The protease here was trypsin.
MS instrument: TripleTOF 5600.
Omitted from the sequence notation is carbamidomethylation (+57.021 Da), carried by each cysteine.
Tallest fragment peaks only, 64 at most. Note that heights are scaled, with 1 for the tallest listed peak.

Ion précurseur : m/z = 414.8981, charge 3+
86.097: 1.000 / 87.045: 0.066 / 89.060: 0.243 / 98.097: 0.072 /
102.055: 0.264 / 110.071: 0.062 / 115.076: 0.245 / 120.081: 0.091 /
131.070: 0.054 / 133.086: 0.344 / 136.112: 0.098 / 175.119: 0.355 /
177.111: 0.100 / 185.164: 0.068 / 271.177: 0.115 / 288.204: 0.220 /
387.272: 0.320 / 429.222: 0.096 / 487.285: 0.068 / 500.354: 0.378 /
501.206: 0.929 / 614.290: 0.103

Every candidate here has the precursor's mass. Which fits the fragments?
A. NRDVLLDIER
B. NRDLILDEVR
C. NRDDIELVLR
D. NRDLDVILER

C; NRDDIELVLR.

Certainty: confident
Annotated peaks:
| m/z | ion |
|---|---|
| 86.097 | imm. L/I |
| 501.206 | b4 |
| 500.354 | y4 |
| 175.119 | y1 |
| 387.272 | y3 |
| 102.055 | imm. E |
| 288.204 | y2 |
| 271.177 | y2-NH3 |
| 614.290 | b5 |